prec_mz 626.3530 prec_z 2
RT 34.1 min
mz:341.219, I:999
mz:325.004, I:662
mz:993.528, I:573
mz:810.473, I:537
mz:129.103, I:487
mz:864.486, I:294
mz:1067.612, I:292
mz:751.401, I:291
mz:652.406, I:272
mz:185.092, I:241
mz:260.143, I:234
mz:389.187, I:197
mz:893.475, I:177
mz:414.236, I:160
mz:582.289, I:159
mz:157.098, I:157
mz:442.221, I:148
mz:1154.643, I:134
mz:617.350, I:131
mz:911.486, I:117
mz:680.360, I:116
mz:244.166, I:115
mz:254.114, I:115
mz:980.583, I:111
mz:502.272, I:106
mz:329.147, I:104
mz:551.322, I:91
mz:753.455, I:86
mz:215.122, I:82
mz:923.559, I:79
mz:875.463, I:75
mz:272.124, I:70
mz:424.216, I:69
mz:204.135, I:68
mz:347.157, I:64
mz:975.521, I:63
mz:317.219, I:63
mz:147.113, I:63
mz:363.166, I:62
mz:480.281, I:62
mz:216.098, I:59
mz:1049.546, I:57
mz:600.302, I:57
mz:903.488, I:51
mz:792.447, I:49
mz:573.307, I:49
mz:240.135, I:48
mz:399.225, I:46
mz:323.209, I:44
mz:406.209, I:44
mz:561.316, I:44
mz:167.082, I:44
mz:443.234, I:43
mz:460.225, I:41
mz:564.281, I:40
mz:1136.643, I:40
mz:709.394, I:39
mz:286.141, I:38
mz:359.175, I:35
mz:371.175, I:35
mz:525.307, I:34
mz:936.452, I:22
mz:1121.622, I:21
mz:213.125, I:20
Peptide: PSSGLGTPLTPPK
Posterior probability: 99%
Modifications: none
Elemental formula: C56H94N14O18
Error: +3.5 ppm
Matched intensity: 53%
Cleavages seen: 10 of 12
Protein match: SH3KBP1-binding protein 1 (SHKBP1, Q8TBC3)
Protein positions: 687-699
Observed mass: 1250.691 Da
Annotated peaks:
ion	m/z
y1 +K	147.113
y2 +P	244.166
y3 +P	341.219
y6 +PLT	652.406
y7 +T	753.455
y8 +G	810.473
y9 +L	923.559
y10 +G	980.583
y11 +S	1067.612
y12 +S	1154.643
b2 +PS	185.092
b3 +S	272.124
b4 +G	329.147
b7 +LGT	600.302
b10 +PLT	911.486
y1-H2O	129.103
y3-H2O	323.209
y11-H2O++	525.307
y12-H2O	1136.643
b2-H2O	167.082
b3-H2O	254.114
b5-H2O	424.216
b7-H2O	582.289
b10-H2O	893.475
a2	157.098
p-H2O++	617.350

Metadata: Taxon: Homo sapiens. Tandem mass spectra were obtained by HCD.